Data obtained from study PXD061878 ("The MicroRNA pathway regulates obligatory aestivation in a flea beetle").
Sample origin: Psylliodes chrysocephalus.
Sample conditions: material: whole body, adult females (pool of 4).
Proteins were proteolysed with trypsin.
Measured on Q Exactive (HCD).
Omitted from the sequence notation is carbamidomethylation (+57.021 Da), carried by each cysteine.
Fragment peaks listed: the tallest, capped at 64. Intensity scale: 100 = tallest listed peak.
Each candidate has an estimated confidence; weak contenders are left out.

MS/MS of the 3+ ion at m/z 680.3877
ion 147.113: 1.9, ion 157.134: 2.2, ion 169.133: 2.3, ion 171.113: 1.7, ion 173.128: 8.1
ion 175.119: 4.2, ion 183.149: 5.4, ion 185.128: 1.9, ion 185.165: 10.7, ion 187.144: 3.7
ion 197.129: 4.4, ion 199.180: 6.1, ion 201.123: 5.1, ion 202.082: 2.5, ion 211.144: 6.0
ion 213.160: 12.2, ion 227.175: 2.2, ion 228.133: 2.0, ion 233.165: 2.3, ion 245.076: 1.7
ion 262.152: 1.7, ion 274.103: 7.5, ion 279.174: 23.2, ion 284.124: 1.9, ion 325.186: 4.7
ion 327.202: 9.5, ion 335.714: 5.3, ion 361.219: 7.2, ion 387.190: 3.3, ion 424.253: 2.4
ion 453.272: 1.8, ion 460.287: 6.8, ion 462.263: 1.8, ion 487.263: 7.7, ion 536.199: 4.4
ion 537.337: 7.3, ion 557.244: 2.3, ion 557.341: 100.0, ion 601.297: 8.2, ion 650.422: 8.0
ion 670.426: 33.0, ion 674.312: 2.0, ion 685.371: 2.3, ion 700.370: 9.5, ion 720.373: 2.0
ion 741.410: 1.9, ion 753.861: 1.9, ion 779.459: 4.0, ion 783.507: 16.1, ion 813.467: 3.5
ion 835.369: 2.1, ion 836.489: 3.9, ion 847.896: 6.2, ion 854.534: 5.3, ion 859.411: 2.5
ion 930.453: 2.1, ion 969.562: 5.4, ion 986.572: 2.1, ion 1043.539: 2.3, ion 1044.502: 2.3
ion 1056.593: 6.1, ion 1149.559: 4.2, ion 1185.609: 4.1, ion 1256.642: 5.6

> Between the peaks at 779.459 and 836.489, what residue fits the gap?
The residue mass of glycine (G) is 57.021, which matches the gap of 57.030.

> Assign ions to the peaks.
* 157.13 = internal AI-CO
* 169.13 = internal PV-CO
* 175.12 = y1
* 183.15 = internal PI-CO
* 185.13 = internal AI
* 185.17 = a2
* 197.13 = internal PV
* 199.18 = internal II-CO
* 211.14 = internal PI
* 213.16 = b2
* 227.18 = internal II
* 228.13 = internal LN
* 262.15 = y2
* 274.10 = internal SDA
* 279.17 = y5 2+
* 325.19 = internal LNP
* 327.20 = b3
* 335.71 = y6 2+
* 361.22 = y3
* 424.25 = b4
* 453.27 = internal PIIE
* 460.29 = y4
* 537.34 = b5
* 557.34 = y5
* 650.42 = b6
* 670.43 = y6
* 779.46 = b7
* 783.51 = y7
* 836.49 = b8
* 854.53 = y8
* 969.56 = y9
* 1056.59 = y10
* 1185.61 = b11
* 1256.64 = b12

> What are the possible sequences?
VLNPIIEGFSDAILPVVSR [99%]

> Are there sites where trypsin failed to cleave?
Missed cleavages: none.